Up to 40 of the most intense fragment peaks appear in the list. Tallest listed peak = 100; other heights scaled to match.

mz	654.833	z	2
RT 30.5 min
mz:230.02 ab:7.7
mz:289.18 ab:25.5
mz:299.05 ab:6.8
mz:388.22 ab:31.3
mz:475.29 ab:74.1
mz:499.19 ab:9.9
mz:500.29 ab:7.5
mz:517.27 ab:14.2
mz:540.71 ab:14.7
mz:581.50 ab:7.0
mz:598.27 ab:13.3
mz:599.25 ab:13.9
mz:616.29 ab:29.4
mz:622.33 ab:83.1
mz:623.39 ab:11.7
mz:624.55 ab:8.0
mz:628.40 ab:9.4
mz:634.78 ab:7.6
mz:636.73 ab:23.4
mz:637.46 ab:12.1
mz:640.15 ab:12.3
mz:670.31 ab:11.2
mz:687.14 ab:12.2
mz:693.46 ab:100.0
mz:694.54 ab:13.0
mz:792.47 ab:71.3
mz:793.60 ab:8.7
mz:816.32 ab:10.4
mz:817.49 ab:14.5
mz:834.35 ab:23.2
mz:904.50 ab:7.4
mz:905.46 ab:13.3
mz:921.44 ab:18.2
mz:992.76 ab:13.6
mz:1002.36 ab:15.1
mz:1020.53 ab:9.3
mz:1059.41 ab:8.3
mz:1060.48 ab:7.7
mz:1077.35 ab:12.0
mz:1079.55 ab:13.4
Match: NDSSLVAFSVGGR
Confidence: 99%
PTMs: none; Formula: C55H89N17O20; Theoretical neutral mass: 1307.6470 Da; Bonds covered: 8 of 12; From protein: aspartyl aminopeptidase (Tb03.3K10.500, Q57V45); Location: 65-77; Precursor neutral mass: 1307.651 Da
Fragment annotation: [(693.46, "y7"), (622.33, "y6"), (475.29, "y5"), (792.47, "y8"), (388.22, "y4"), (616.29, "b6"), (289.18, "y3"), (834.35, "b8"), (921.44, "b9"), (517.27, "b5"), (599.25, "b6-NH3"), (1079.55, "y11"), (598.27, "b6-H2O"), (905.46, "y9"), (694.54, "y7+i"), (623.39, "y6+i"), (670.31, "b7-NH3"), (816.32, "b8-H2O"), (499.19, "b5-H2O"), (1020.53, "b10"), (793.60, "y8+i"), (230.02, "b2"), (904.50, "b9-NH3"), (299.05, "b3-H2O")]

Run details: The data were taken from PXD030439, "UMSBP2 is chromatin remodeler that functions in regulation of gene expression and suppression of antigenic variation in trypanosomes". Sample species: Trypanosoma brucei. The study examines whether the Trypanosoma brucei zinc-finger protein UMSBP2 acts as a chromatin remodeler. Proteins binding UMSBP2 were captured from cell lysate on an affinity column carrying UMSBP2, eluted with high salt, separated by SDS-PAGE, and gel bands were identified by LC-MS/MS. Sample details: material: cell lysate; treatment: affinity pull-down with TbUMSBP2 bait; extract: high-salt eluate, SDS-PAGE gel band, tryptic digest. Peptides were produced with trypsin as the protease. Peptides were fragmented with CID and the spectra were recorded on LTQ Orbitrap. Fragment masses are of low resolution, good to about 0.5 m/z.